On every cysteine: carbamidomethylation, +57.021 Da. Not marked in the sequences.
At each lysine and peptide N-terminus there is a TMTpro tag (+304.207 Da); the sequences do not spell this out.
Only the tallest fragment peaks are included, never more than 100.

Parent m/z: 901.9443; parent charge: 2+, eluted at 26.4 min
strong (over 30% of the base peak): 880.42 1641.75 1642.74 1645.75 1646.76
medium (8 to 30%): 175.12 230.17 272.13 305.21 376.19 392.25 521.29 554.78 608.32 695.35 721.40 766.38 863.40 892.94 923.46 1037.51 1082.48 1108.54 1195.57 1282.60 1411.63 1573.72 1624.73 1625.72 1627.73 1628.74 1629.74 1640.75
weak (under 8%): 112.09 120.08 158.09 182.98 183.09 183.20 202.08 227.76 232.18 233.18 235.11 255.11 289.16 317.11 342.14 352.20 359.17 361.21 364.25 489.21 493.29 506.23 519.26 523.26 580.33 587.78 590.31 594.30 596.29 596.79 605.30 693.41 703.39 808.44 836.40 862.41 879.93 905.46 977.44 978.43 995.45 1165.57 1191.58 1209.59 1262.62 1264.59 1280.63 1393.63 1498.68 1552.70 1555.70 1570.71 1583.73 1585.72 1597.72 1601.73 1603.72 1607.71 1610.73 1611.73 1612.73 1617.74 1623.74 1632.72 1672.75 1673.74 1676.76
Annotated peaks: 112.09 [imm(R-NH3)], 120.08 [imm(F)], 158.09 [y1-NH3], 175.12 [y1], 202.08 [int. SN], 235.11 [int. FS], 272.13 [y2-NH3], 289.16 [y2], 305.21 [intact tag], 317.11 [int. SDN], 359.17 [y3-NH3], 364.25 [a1], 376.19 [y3], 392.25 [b1], 493.29 [a2], 506.23 [y4-NH3], 521.29 [b2], 523.26 [y4], 580.33 [a3], 590.31 [b3-H2O], 594.30 [y5], 608.32 [b3], 693.41 [a4], 695.35 [y6], 703.39 [b4-H2O], 721.40 [b4], 766.38 [y7], 808.44 [b5], 862.41 [y8-H2O], 863.40 [y8-NH3], 880.42 [y8], 892.94 [precursor-H2O++], 905.46 [b6-H2O], 923.46 [b6], 977.44 [y9-H2O], 978.43 [y9-NH3], 995.45 [y9], 1037.51 [b7], 1082.48 [y10], 1108.54 [b8], 1191.58 [b9-H2O], 1195.57 [y11], 1209.59 [b9], 1262.62 [b10-H2O], 1264.59 [y12-H2O], 1280.63 [b10], 1282.60 [y12], 1393.63 [y13-H2O], 1411.63 [y13], 1611.73 [b13-NH3], 1612.73 [b13-NH3 M+1]
Ranked matches: {"SESLSDNATAFSNR": 0.99}
Modified residues: only the fixed ones
Molecular formula: C68[13C]7H120N20[15N]2O29
Calculated monoisotopic mass: 1801.8767 Da
Mass error: -1.5 ppm
Taxon: Homo sapiens
Measured neutral mass: 1801.874 Da
Residues whose order the peaks leave open: none

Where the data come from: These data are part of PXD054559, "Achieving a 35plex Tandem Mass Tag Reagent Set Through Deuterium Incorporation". The biological material was derived from Homo sapiens. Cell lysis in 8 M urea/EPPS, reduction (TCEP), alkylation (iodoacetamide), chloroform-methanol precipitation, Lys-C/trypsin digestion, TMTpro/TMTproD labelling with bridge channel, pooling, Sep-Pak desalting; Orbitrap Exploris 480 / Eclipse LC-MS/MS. Experimental condition: material: cells. Proteolytic enzyme: trypsin. Tandem mass spectra were obtained by HCD.